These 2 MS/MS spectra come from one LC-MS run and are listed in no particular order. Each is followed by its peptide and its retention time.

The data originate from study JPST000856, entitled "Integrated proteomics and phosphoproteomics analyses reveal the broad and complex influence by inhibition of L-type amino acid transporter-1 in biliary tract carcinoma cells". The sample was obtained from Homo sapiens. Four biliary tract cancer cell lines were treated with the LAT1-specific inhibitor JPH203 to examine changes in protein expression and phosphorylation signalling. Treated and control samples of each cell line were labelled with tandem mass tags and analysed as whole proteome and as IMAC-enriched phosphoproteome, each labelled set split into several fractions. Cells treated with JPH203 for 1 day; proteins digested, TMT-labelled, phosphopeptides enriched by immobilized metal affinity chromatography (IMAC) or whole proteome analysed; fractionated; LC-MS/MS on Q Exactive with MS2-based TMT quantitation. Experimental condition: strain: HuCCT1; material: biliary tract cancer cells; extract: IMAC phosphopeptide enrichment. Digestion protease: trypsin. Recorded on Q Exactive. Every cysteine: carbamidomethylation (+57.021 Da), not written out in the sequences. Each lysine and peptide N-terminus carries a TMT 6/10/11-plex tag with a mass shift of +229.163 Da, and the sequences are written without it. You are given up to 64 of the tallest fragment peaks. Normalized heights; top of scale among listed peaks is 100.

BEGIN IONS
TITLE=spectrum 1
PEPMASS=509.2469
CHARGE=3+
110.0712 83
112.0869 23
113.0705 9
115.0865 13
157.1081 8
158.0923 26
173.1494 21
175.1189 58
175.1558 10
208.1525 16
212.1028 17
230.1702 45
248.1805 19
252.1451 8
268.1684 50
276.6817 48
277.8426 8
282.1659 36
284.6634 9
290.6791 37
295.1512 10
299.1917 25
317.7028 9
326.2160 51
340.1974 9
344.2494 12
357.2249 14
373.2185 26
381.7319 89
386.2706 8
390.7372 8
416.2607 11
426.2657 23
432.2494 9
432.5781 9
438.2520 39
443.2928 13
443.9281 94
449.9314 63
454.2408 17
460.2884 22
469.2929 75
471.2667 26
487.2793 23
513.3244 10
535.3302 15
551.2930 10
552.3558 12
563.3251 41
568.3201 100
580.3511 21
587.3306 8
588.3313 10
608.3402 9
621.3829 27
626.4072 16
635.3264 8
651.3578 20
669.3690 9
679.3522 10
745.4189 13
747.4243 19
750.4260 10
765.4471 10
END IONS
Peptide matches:
* RGHVT(+79.97)PNLS(+79.97)R [high, 99%]
Annotated peaks: {"175.1189": "y1", "386.2706": "b1", "443.2928": "b2", "580.3511": "b3", "290.6791": "b3++", "157.1081": "y1-H2O", "158.0923": "y1-NH3", "357.2249": "y3-H3PO4", "471.2667": "y4-H3PO4", "568.3201": "y5-H3PO4", "284.6634": "y5-H3PO4++", "426.2657": "b2-NH3", "563.3251": "b3-NH3", "282.1659": "b3-NH3++", "381.7319": "b5-H3PO4++", "487.2793": "b7-H3PO4++", "552.3558": "a3", "110.0712": "immonium H", "112.0869": "immonium R-NH3", "230.1702": "intact tag"}
Elution time: 37.1 minutes

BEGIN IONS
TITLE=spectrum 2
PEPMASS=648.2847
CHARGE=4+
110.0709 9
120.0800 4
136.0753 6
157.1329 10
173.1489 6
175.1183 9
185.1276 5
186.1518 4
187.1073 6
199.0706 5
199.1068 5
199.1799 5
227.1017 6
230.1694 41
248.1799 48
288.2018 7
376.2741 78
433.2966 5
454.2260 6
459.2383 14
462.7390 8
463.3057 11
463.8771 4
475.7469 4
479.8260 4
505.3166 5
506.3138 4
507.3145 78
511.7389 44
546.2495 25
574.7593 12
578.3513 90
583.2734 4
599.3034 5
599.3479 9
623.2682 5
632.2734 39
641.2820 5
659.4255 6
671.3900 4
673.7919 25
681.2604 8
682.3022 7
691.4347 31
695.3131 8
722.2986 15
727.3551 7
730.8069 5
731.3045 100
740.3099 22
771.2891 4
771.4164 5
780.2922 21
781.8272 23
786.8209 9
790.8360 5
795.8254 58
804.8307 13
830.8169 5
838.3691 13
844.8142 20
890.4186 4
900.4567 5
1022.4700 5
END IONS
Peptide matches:
* NDREYDS(+79.97)GDT(+79.97)DEIIAMK [high, 99%]
Annotated peaks: {"376.2741": "y1", "507.3145": "y2", "578.3513": "y3", "691.4347": "y4", "459.2383": "b2", "454.2260": "b5++", "1022.4700": "b6", "511.7389": "b6++", "681.2604": "b9++", "727.3551": "b4-NH3", "890.4186": "b5-NH3", "546.2495": "b7-H3PO4++", "574.7593": "b8-H3PO4++", "632.2734": "b9-H3PO4++", "780.2922": "b11-H3PO4++", "844.8142": "b12-H3PO4++", "157.1329": "internal IA-CO", "185.1276": "internal IA", "136.0753": "immonium Y", "230.1694": "intact tag"}
Elution time: 74.0 minutes